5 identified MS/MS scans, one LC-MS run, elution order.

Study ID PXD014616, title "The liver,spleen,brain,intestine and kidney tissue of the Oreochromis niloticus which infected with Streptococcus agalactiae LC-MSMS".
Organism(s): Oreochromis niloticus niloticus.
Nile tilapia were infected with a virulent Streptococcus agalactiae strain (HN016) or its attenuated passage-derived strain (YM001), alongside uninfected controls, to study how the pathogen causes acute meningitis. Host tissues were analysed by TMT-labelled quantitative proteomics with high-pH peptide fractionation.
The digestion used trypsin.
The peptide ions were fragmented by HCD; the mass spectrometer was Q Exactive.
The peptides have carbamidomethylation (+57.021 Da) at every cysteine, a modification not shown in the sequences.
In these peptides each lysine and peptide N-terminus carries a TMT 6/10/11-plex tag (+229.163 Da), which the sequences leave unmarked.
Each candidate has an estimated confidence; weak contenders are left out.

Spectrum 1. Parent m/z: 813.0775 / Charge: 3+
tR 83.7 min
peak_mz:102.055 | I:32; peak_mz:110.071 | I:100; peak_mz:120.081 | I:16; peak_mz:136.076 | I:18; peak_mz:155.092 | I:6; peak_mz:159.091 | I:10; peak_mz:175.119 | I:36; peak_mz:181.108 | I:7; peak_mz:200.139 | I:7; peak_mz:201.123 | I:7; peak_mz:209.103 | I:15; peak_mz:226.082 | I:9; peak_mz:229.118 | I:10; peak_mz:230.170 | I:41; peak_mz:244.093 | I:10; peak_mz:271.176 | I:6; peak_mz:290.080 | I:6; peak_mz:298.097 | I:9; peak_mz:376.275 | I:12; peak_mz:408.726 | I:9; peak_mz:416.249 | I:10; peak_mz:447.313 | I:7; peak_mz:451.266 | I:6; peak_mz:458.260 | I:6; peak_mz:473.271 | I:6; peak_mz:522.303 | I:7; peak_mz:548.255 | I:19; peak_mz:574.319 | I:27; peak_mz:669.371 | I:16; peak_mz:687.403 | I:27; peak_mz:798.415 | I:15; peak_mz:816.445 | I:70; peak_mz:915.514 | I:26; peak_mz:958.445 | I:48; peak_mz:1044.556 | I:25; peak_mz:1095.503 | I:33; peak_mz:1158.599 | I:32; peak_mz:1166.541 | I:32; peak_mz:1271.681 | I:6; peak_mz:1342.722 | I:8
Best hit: WGTIEVENIAHCEFAYLR [99%]
Theoretical neutral mass: 2436.2099 Da; Order not shown by the fragments: Y16-L17
Identified fragments:
peak_mz:102.055 | I:32 | ion:Imm-E; peak_mz:110.071 | I:100 | ion:Imm-H; peak_mz:120.081 | I:16 | ion:Imm-F; peak_mz:136.076 | I:18 | ion:Imm-Y; peak_mz:155.092 | I:6 | ion:?; peak_mz:159.091 | I:10 | ion:Imm-W; peak_mz:175.119 | I:36 | ion:y1; peak_mz:181.108 | I:7 | ion:internal AH-CO; peak_mz:200.139 | I:7 | ion:?; peak_mz:201.123 | I:7 | ion:internal EV-CO; peak_mz:209.103 | I:15 | ion:internal AH; peak_mz:226.082 | I:9 | ion:internal EN-H2O; peak_mz:229.118 | I:10 | ion:internal EV; peak_mz:230.170 | I:41 | ion:intact tag; peak_mz:244.093 | I:10 | ion:internal EN; peak_mz:271.176 | I:6 | ion:y2-NH3; peak_mz:290.080 | I:6 | ion:internal CE; peak_mz:298.097 | I:9 | ion:internal HC; peak_mz:376.275 | I:12 | ion:?; peak_mz:408.726 | I:9 | ion:?; peak_mz:416.249 | I:10 | ion:b1; peak_mz:447.313 | I:7 | ion:?; peak_mz:451.266 | I:6 | ion:y3; peak_mz:458.260 | I:6 | ion:?; peak_mz:473.271 | I:6 | ion:b2; peak_mz:522.303 | I:7 | ion:y4; peak_mz:548.255 | I:19 | ion:y8++; peak_mz:574.319 | I:27 | ion:b3; peak_mz:669.371 | I:16 | ion:y5; peak_mz:687.403 | I:27 | ion:b4; peak_mz:798.415 | I:15 | ion:y6; peak_mz:816.445 | I:70 | ion:b5; peak_mz:915.514 | I:26 | ion:b6; peak_mz:958.445 | I:48 | ion:y7; peak_mz:1044.556 | I:25 | ion:b7; peak_mz:1095.503 | I:33 | ion:y8; peak_mz:1158.599 | I:32 | ion:b8; peak_mz:1166.541 | I:32 | ion:y9; peak_mz:1271.681 | I:6 | ion:b9; peak_mz:1342.722 | I:8 | ion:b10

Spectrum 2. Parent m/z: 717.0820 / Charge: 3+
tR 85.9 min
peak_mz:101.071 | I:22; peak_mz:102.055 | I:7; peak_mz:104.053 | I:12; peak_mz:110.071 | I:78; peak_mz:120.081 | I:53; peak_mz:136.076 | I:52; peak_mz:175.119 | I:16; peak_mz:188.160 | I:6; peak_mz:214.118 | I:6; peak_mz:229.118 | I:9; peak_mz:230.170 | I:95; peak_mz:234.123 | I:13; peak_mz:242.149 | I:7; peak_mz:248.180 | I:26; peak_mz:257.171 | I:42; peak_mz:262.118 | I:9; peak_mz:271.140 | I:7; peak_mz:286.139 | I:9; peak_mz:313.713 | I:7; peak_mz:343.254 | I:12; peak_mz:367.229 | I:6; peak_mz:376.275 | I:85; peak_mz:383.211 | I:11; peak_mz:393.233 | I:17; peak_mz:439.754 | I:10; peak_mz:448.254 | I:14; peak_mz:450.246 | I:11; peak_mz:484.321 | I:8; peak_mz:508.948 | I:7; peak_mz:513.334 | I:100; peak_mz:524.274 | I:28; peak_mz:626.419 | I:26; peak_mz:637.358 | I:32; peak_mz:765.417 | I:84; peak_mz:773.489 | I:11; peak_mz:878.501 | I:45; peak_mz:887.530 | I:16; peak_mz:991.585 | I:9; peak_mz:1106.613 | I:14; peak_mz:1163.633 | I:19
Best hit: YMLQIIDGVNFIHK [99%]
Theoretical neutral mass: 2148.2171 Da; Order not shown by the fragments: none
Identified fragments:
peak_mz:101.071 | I:22 | ion:Imm-Q; peak_mz:102.055 | I:7 | ion:?; peak_mz:104.053 | I:12 | ion:Imm-M; peak_mz:110.071 | I:78 | ion:Imm-H; peak_mz:120.081 | I:53 | ion:Imm-F; peak_mz:136.076 | I:52 | ion:Imm-Y; peak_mz:175.119 | I:16 | ion:?; peak_mz:188.160 | I:6 | ion:?; peak_mz:214.118 | I:6 | ion:internal VN; peak_mz:229.118 | I:9 | ion:internal ID; peak_mz:230.170 | I:95 | ion:intact tag; peak_mz:234.123 | I:13 | ion:internal NF-CO; peak_mz:242.149 | I:7 | ion:internal LQ; peak_mz:248.180 | I:26 | ion:?; peak_mz:257.171 | I:42 | ion:y2++; peak_mz:262.118 | I:9 | ion:internal NF; peak_mz:271.140 | I:7 | ion:internal GVN; peak_mz:286.139 | I:9 | ion:internal IDG; peak_mz:313.713 | I:7 | ion:y3++; peak_mz:343.254 | I:12 | ion:?; peak_mz:367.229 | I:6 | ion:?; peak_mz:376.275 | I:85 | ion:y1; peak_mz:383.211 | I:11 | ion:?; peak_mz:393.233 | I:17 | ion:b1; peak_mz:439.754 | I:10 | ion:?; peak_mz:448.254 | I:14 | ion:?; peak_mz:450.246 | I:11 | ion:?; peak_mz:484.321 | I:8 | ion:?; peak_mz:508.948 | I:7 | ion:?; peak_mz:513.334 | I:100 | ion:y2; peak_mz:524.274 | I:28 | ion:b2; peak_mz:626.419 | I:26 | ion:y3; peak_mz:637.358 | I:32 | ion:b3; peak_mz:765.417 | I:84 | ion:b4; peak_mz:773.489 | I:11 | ion:y4; peak_mz:878.501 | I:45 | ion:b5; peak_mz:887.530 | I:16 | ion:y5; peak_mz:991.585 | I:9 | ion:b6; peak_mz:1106.613 | I:14 | ion:b7; peak_mz:1163.633 | I:19 | ion:b8

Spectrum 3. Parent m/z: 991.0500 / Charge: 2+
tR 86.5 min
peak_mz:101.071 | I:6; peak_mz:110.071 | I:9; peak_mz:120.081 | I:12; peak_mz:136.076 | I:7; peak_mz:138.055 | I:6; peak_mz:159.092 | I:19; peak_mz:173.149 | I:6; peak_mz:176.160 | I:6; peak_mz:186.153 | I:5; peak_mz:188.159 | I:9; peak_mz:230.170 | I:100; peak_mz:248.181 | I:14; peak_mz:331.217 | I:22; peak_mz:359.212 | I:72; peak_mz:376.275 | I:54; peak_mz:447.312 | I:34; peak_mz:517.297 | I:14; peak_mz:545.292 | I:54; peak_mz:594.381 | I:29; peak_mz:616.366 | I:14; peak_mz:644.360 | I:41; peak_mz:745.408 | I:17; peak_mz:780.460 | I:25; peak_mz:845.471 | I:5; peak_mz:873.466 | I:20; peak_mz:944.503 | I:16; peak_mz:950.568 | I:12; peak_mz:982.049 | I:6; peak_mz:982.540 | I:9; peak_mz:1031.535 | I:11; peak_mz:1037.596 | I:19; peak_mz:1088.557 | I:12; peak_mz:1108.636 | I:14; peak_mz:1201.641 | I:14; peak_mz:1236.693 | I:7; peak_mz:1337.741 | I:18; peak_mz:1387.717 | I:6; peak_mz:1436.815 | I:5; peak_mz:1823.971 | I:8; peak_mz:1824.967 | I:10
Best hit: EWVTQASGLWFAK [99%]
Theoretical neutral mass: 1980.0875 Da; Order not shown by the fragments: none
Identified fragments:
peak_mz:101.071 | I:6 | ion:Imm-Q; peak_mz:110.071 | I:9 | ion:?; peak_mz:120.081 | I:12 | ion:Imm-F; peak_mz:136.076 | I:7 | ion:?; peak_mz:138.055 | I:6 | ion:?; peak_mz:159.092 | I:19 | ion:Imm-W; peak_mz:173.149 | I:6 | ion:?; peak_mz:176.160 | I:6 | ion:?; peak_mz:186.153 | I:5 | ion:?; peak_mz:188.159 | I:9 | ion:?; peak_mz:230.170 | I:100 | ion:intact tag; peak_mz:248.181 | I:14 | ion:?; peak_mz:331.217 | I:22 | ion:a1; peak_mz:359.212 | I:72 | ion:b1; peak_mz:376.275 | I:54 | ion:y1; peak_mz:447.312 | I:34 | ion:y2; peak_mz:517.297 | I:14 | ion:a2; peak_mz:545.292 | I:54 | ion:b2; peak_mz:594.381 | I:29 | ion:y3; peak_mz:616.366 | I:14 | ion:a3; peak_mz:644.360 | I:41 | ion:b3; peak_mz:745.408 | I:17 | ion:b4; peak_mz:780.460 | I:25 | ion:y4; peak_mz:845.471 | I:5 | ion:a5; peak_mz:873.466 | I:20 | ion:b5; peak_mz:944.503 | I:16 | ion:b6; peak_mz:950.568 | I:12 | ion:y6; peak_mz:982.049 | I:6 | ion:precursor-H2O++; peak_mz:982.540 | I:9 | ion:precursor-NH3++; peak_mz:1031.535 | I:11 | ion:b7; peak_mz:1037.596 | I:19 | ion:y7; peak_mz:1088.557 | I:12 | ion:b8; peak_mz:1108.636 | I:14 | ion:y8; peak_mz:1201.641 | I:14 | ion:b9; peak_mz:1236.693 | I:7 | ion:y9; peak_mz:1337.741 | I:18 | ion:y10; peak_mz:1387.717 | I:6 | ion:b10; peak_mz:1436.815 | I:5 | ion:y11; peak_mz:1823.971 | I:8 | ion:?; peak_mz:1824.967 | I:10 | ion:?

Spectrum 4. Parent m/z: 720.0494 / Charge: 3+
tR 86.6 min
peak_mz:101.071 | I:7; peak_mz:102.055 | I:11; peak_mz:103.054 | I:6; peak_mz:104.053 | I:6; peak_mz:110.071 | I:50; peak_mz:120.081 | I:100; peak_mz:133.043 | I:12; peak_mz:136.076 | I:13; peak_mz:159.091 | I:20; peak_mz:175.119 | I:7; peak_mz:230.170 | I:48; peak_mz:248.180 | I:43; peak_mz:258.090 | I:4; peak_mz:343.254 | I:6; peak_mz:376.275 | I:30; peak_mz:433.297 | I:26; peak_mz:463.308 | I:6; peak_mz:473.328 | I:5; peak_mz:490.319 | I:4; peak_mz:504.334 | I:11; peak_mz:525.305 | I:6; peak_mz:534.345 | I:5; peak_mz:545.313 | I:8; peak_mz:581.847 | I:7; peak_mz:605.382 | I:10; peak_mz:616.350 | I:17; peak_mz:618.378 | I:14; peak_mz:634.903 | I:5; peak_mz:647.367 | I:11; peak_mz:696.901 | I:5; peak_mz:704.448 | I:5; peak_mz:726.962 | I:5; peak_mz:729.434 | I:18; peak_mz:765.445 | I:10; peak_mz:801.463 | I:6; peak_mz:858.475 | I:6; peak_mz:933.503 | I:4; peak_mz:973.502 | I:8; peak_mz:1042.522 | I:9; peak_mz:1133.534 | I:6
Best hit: SVEALEDCFLFNAGK [99%]
Theoretical neutral mass: 2157.1182 Da; Order not shown by the fragments: S1-E3, F9-L10
Identified fragments:
peak_mz:101.071 | I:7 | ion:?; peak_mz:102.055 | I:11 | ion:Imm-E; peak_mz:103.054 | I:6 | ion:?; peak_mz:104.053 | I:6 | ion:?; peak_mz:110.071 | I:50 | ion:?; peak_mz:120.081 | I:100 | ion:Imm-F; peak_mz:133.043 | I:12 | ion:Imm-C(cam); peak_mz:136.076 | I:13 | ion:?; peak_mz:159.091 | I:20 | ion:?; peak_mz:175.119 | I:7 | ion:?; peak_mz:230.170 | I:48 | ion:intact tag; peak_mz:248.180 | I:43 | ion:?; peak_mz:258.090 | I:4 | ion:?; peak_mz:343.254 | I:6 | ion:?; peak_mz:376.275 | I:30 | ion:y1; peak_mz:433.297 | I:26 | ion:y2; peak_mz:463.308 | I:6 | ion:?; peak_mz:473.328 | I:5 | ion:?; peak_mz:490.319 | I:4 | ion:?; peak_mz:504.334 | I:11 | ion:y3; peak_mz:525.305 | I:6 | ion:?; peak_mz:534.345 | I:5 | ion:?; peak_mz:545.313 | I:8 | ion:b3; peak_mz:581.847 | I:7 | ion:?; peak_mz:605.382 | I:10 | ion:?; peak_mz:616.350 | I:17 | ion:b4; peak_mz:618.378 | I:14 | ion:y4; peak_mz:634.903 | I:5 | ion:?; peak_mz:647.367 | I:11 | ion:?; peak_mz:696.901 | I:5 | ion:?; peak_mz:704.448 | I:5 | ion:?; peak_mz:726.962 | I:5 | ion:?; peak_mz:729.434 | I:18 | ion:b5; peak_mz:765.445 | I:10 | ion:y5; peak_mz:801.463 | I:6 | ion:?; peak_mz:858.475 | I:6 | ion:b6; peak_mz:933.503 | I:4 | ion:?; peak_mz:973.502 | I:8 | ion:b7; peak_mz:1042.522 | I:9 | ion:?; peak_mz:1133.534 | I:6 | ion:b8

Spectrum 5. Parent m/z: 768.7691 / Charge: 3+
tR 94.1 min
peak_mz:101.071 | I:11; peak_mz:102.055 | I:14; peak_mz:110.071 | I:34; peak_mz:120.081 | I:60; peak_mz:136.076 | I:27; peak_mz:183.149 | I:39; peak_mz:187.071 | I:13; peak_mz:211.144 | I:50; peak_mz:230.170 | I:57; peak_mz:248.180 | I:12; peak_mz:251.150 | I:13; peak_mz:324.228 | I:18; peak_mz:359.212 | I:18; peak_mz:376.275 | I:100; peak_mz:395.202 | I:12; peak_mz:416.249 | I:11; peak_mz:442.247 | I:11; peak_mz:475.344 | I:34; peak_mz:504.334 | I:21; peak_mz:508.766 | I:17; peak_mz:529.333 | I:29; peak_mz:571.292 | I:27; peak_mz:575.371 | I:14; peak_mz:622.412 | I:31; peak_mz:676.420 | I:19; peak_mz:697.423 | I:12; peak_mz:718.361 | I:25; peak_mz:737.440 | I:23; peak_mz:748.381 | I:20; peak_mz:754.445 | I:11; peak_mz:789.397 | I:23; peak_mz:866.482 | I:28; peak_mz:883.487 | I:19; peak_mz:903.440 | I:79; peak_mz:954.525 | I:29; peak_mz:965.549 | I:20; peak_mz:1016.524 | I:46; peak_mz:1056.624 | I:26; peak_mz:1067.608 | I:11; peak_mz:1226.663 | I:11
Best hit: EPDFANLPLIVEDFVK [99%]
Theoretical neutral mass: 2303.2819 Da; Order not shown by the fragments: P2-D3, P8-L9
Identified fragments:
peak_mz:101.071 | I:11 | ion:?; peak_mz:102.055 | I:14 | ion:Imm-E; peak_mz:110.071 | I:34 | ion:?; peak_mz:120.081 | I:60 | ion:Imm-F; peak_mz:136.076 | I:27 | ion:?; peak_mz:183.149 | I:39 | ion:internal LP-CO; peak_mz:187.071 | I:13 | ion:?; peak_mz:211.144 | I:50 | ion:internal LP; peak_mz:230.170 | I:57 | ion:intact tag; peak_mz:248.180 | I:12 | ion:?; peak_mz:251.150 | I:13 | ion:?; peak_mz:324.228 | I:18 | ion:internal LPL; peak_mz:359.212 | I:18 | ion:b1; peak_mz:376.275 | I:100 | ion:y1; peak_mz:395.202 | I:12 | ion:?; peak_mz:416.249 | I:11 | ion:?; peak_mz:442.247 | I:11 | ion:?; peak_mz:475.344 | I:34 | ion:y2; peak_mz:504.334 | I:21 | ion:?; peak_mz:508.766 | I:17 | ion:?; peak_mz:529.333 | I:29 | ion:?; peak_mz:571.292 | I:27 | ion:b3; peak_mz:575.371 | I:14 | ion:?; peak_mz:622.412 | I:31 | ion:y3; peak_mz:676.420 | I:19 | ion:?; peak_mz:697.423 | I:12 | ion:?; peak_mz:718.361 | I:25 | ion:b4; peak_mz:737.440 | I:23 | ion:y4; peak_mz:748.381 | I:20 | ion:?; peak_mz:754.445 | I:11 | ion:?; peak_mz:789.397 | I:23 | ion:b5; peak_mz:866.482 | I:28 | ion:y5; peak_mz:883.487 | I:19 | ion:?; peak_mz:903.440 | I:79 | ion:b6; peak_mz:954.525 | I:29 | ion:?; peak_mz:965.549 | I:20 | ion:y6; peak_mz:1016.524 | I:46 | ion:b7; peak_mz:1056.624 | I:26 | ion:?; peak_mz:1067.608 | I:11 | ion:?; peak_mz:1226.663 | I:11 | ion:b9
Another precursor seems to contribute: WLPAGEALLQMITIHLPSPVTAQK, charge 4, m/z 768.95; its peaks: y2 = 504.334 | b2 = 529.333 | y3 = 575.371 | y4 = 676.420 | b4 = 697.423 | b5 = 754.445 | b6 = 883.487 | b7 = 954.525 | y8 = 1056.624 | b8 = 1067.608